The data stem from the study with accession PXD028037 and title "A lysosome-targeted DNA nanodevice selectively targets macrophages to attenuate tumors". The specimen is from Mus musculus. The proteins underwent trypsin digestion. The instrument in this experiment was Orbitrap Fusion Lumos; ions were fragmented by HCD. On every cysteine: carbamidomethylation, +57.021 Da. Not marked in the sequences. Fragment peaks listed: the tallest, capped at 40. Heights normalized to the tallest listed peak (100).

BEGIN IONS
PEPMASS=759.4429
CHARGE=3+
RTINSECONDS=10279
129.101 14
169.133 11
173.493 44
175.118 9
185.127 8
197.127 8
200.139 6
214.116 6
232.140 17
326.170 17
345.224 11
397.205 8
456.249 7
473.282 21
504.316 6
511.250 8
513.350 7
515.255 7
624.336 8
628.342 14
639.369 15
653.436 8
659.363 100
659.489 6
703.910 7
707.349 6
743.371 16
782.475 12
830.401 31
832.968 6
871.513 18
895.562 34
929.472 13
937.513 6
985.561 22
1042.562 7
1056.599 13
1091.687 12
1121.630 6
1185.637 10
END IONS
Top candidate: IKVVNVELPVEANLVWQLGR
Estimated probability: 99%
Next best: none
Elemental formula: C105H174N28O28
Monoisotopic mass: 2275.3052 Da
Error: +0.7 ppm
Matched intensity: 60%
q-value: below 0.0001
Species: Mus musculus
Observed mass: 2275.307 Da
Order taken from the database: I1-V6, P9-V10, L14-V15
Labelled peaks: 169.13 is internal-PV-CO | 175.12 is y1 | 197.13 is internal-PV | 214.12 is internal-VN | 232.14 is y2 | 326.17 is internal-PVE | 345.22 is y3 | 397.21 is internal-PVEA | 473.28 is y4 | 511.25 is internal-PVEAN | 624.34 is internal-PVEANL | 653.44 is b6 | 659.36 is y5 | 782.48 is b7 | 871.51 is y7 | 895.56 is b8 | 985.56 is y8 | 1056.60 is y9 | 1091.69 is b10 | 1185.64 is y10